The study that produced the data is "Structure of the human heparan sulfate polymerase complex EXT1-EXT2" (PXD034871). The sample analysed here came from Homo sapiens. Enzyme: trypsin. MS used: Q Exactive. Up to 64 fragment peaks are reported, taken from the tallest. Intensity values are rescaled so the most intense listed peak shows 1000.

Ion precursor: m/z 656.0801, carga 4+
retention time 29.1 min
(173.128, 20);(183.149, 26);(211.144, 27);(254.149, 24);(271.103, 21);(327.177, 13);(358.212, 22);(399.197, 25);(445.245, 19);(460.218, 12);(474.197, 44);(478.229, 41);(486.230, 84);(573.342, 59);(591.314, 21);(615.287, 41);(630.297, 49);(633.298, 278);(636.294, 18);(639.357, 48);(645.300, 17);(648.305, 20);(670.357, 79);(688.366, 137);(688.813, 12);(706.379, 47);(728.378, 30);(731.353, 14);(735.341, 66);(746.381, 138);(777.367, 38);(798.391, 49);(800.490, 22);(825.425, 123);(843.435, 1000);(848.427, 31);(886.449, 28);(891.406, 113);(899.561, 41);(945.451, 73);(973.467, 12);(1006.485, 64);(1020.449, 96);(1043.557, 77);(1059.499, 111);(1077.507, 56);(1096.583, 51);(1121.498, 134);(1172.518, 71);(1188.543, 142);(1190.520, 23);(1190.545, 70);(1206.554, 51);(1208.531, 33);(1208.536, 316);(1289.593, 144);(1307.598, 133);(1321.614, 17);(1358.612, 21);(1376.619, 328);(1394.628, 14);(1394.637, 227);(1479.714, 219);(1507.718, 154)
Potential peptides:
* ASISTENFRPNFDVSIPLFSKDH	90%
PTMs: none | Molecular formula: C118H177N31O37 | Calculated monoisotopic mass: 2620.2922 Da | Error: -0.3 ppm | Share of listed intensity explained: 41% | Backbone bonds with an ion: 9 of 22 | From protein: Exostosin-1 (EXT1, Q16394) | Residues: 219-241 | Neutral mass: 2620.291 Da | Termini: one end was not made by the enzyme | Residues the ladder does not order: A1-F8, P10-V14, S15-I16, D22-H23
Fragment ions:
- y2, 271.103
- y3, 399.197
- y4, 486.230
- y5, 633.298
- y6, 746.381
- y7, 843.435
- y9, 1043.557
- y15^2, 886.449
- y15^3, 591.314
- b9, 1006.485
- y5-H2O, 615.287
- y6-H2O, 728.378
- y7-H2O, 825.425
- b3-H2O, 254.149
- int PLF, 358.212
- int PLFS, 445.245
- int PNFD, 474.197
- int FSKD, 478.229
- int PLFSK, 573.342
- int PLFSKD, 688.366